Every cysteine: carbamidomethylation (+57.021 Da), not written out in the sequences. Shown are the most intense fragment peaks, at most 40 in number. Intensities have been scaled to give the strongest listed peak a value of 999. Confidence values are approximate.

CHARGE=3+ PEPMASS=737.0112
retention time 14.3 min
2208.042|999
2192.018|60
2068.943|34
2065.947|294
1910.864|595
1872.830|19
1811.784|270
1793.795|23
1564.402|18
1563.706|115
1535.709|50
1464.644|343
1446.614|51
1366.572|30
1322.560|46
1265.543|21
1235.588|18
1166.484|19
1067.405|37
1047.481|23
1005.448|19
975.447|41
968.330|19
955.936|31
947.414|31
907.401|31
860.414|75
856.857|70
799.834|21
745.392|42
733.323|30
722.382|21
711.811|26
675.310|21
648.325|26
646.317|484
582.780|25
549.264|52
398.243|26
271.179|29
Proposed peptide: AAGVVVNAHNDDADDVPTEGSR
How sure: probable, 90%
Lower-ranked matches: n/a
Modified residues: none
Monoisotopic mass: 2208.0043 Da
Mass error: +3.4 ppm
Neutral mass: 2208.012 Da
Order taken from the database: A1-G3, A8-A13, T18-R22
Assignments: b5+ (398.243) | y5+ (549.264) | y6+ (646.317) | b14++ (675.310) | y7+ (745.392) | y15++ (799.834) | y16++ (856.857) | y8+ (860.414) | y18-NH3++ (947.414) | y18++ (955.936) | y9+ (975.447) | y19++ (1005.448) | b15-H2O+ (1446.614) | b15+ (1464.644) | a16+ (1535.709) | b16+ (1563.706) | y17-H2O+ (1793.795) | y17+ (1811.784) | b19-H2O+ (1872.830) | y18+ (1910.864)

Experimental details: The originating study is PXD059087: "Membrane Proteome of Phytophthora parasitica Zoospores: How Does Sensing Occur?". Sample organism: Phytophthora nicotianae. Experimental condition: material: zoospore flagella membrane fraction; time: zoospore stage; medium: V8 liquid medium, then 2% water agar for 7 days, zoospores released in water; extract: membrane-enriched (Mem-PER), SDS-PAGE gel band in-gel tryptic digest. Proteolytic enzyme: trypsin. Which instrument? timsTOF Pro.